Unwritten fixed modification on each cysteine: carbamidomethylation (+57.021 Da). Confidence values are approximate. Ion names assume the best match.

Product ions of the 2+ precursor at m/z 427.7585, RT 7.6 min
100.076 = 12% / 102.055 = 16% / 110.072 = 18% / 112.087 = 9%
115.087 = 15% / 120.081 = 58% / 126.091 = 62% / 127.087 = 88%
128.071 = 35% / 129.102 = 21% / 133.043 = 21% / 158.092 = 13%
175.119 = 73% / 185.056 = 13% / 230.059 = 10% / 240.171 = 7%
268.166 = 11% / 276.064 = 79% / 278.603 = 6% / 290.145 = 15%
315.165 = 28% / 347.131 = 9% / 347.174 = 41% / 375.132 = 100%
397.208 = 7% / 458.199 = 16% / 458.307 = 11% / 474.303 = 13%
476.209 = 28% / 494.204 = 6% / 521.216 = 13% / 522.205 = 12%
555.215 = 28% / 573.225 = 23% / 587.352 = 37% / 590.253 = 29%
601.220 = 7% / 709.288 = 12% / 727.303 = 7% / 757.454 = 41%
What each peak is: y1 at 175.119, y4 at 458.307, y5 at 587.352, y6 at 757.454, b2 at 268.166, b3 at 397.208, y1-17 at 158.092, a2 at 240.171, imm(E) at 102.055, imm(R-17) at 112.087, imm(K(ac)-17) at 126.091
Best candidate: PK[+42.0106]ELVAR [confident]
Mods: acetylation on K2; Calculated monoisotopic mass: 853.5022 Da; Precursor error: +0.3 ppm; Share of listed intensity explained: 27%; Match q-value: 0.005; Source protein: DNA-binding response regulator MtrA (SCO3013, Q9KYW8); Taxon: Streptomyces coelicolor; Observed mass: 853.502 Da; Order taken from the database: L4-A6

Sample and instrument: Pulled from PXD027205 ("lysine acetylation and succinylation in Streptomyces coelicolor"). Species: Streptomyces coelicolor. Sample conditions: strain: M145; material: mycelium cells; medium: TSB with 50 mM glucose; time: log phase, 2 days. Protease: trypsin. The instrument in this experiment was Q Exactive HF-X; ions were fragmented by HCD.